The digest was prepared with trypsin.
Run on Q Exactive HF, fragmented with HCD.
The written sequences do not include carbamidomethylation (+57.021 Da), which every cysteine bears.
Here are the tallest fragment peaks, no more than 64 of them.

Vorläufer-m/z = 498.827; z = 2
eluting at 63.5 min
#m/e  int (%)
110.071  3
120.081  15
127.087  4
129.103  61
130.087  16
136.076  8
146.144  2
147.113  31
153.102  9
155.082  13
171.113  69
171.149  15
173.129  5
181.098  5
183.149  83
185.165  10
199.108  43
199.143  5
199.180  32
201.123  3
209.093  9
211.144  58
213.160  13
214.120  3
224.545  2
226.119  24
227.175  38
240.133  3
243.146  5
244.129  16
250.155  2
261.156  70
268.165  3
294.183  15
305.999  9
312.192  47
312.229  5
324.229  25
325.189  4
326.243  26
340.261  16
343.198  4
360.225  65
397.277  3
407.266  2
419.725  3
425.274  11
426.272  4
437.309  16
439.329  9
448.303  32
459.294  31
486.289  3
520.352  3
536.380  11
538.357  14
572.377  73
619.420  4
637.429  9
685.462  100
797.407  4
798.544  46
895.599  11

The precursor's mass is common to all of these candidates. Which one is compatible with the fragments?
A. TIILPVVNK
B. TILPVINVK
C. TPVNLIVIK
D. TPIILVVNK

Answer: D

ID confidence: very strong
Matched peaks:
  129.103 y1-H2O
  130.087 y1-NH3
  147.113 y1
  171.113 a2
  171.149 int(VV-CO)
  181.098 b2-H2O
  183.149 int(PI-CO)
  185.165 int(LV-CO)
  199.108 b2
  199.143 int(VV)
  199.180 int(II-CO)
  211.144 int(PI)
  213.160 int(LV)
  214.120 int(VN)
  227.175 int(II)
  243.146 y2-H2O
  244.129 y2-NH3
  261.156 y2
  294.183 b3-H2O
  312.192 b3
  312.229 int(LVV)
  324.229 int(PII)
  326.243 int(ILV)
  340.261 int(IIL)
  343.198 y3-NH3
  360.225 y3
  407.266 b4-H2O
  425.274 b4
  426.272 int(LVVN)
  437.309 int(PIIL)
  439.329 int(IILV)
  448.303 y8^2+
  459.294 y4
  520.352 b5-H2O
  536.380 int(PIILV)
  538.357 b5
  572.377 y5
  619.420 b6-H2O
  637.429 b6
  685.462 y6
  798.544 y7
  895.599 y8